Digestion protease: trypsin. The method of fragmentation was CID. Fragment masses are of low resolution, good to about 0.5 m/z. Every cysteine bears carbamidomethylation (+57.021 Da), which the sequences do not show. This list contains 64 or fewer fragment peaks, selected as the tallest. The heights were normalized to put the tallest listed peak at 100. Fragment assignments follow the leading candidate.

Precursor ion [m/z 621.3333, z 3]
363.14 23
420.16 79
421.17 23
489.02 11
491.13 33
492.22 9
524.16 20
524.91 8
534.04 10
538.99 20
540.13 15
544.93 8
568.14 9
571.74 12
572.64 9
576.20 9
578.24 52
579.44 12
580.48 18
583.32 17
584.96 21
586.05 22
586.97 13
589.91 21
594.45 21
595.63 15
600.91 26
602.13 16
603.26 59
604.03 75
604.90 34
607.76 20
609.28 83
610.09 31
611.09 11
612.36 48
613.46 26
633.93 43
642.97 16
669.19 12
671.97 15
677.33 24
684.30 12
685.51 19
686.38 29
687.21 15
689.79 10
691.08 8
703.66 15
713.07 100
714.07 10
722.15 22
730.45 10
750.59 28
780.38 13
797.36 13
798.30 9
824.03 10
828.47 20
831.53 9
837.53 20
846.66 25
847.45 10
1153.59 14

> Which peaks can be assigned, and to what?
363.14,y(3)
420.16,y(4)
421.17,y(4) 13C
491.13,y(5)
492.22,y(5) 13C
578.24,y(6)
579.44,y(6) 13C
589.91,y(12)++
633.93,b(13)-H2O++
642.97,b(13)++
677.33,b(14)-H2O++
684.30,b(7)
686.38,b(14)++
689.79,y(14)++
713.07,b(15)-H2O++
750.59,b(16)++
797.36,b(8)
846.66,y(17)++
1153.59,b(12)-H2O

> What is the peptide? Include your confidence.
* AVSLLEAIDTASLSAGSTR - 99%

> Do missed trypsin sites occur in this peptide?
None.

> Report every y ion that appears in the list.
y3, y4, y5, y6, y12, y14 and y17.

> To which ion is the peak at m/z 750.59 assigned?
The peak at m/z 750.59 is assigned to b(16)++, which represents the first 16 residues (AVSLLEAIDTASLSAG), charge 2+.

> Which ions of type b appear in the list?
b7, b8, b13, b14 and b16.